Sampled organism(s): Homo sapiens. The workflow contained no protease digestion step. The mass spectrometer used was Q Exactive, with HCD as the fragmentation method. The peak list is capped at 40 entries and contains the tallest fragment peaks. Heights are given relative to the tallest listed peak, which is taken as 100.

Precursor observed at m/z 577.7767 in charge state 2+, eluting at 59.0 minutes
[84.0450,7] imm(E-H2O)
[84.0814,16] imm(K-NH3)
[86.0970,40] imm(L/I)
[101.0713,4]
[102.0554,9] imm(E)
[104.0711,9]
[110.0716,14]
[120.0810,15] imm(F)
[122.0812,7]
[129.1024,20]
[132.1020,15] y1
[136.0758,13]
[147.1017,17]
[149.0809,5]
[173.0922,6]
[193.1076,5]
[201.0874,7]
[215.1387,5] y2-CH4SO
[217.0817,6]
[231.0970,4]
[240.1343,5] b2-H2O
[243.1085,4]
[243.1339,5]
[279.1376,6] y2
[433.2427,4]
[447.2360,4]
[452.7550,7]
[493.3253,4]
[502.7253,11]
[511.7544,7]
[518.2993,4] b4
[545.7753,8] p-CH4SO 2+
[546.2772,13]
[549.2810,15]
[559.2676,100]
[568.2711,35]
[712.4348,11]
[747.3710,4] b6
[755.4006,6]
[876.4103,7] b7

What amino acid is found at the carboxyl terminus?
L/I, leucine or isoleucine.

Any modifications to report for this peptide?
Yes: oxidation on M8.

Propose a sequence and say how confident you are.
KEFIDNEM[Oxidation]I
Certainty: high
Other candidates: KEFIDNEM[Oxidation]L (very low)

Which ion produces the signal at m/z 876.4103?
You are looking at b7 at m/z 876.4103, which corresponds to the first 7 residues (KEFIDNE), charge 1+.

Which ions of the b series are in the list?
b4, b6 and b7.

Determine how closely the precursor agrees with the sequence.
The m/z should be 577.7735 in theory, so the error is +5.5 ppm.

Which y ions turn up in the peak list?
y1 and y2.